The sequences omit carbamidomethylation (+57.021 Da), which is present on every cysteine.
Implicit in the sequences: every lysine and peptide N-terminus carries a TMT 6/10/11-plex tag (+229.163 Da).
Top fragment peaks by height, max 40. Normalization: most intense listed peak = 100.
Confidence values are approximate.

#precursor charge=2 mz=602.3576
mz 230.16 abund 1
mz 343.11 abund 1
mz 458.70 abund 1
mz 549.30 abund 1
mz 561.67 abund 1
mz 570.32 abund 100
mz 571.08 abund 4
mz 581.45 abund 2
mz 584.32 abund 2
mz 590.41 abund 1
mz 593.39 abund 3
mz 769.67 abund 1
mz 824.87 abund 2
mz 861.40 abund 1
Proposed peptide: unknown
Observed mass: 1202.701 Da

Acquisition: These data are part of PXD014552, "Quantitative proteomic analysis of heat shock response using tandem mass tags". Taxonomy: Saccharomyces cerevisiae. Sample details: run type: fraction series; method: TMT 2-plex, multinotch SPS-MS3, Orbitrap Fusion; fraction: super-fraction 12. Expect fragment mass errors of up to 0.5 m/z.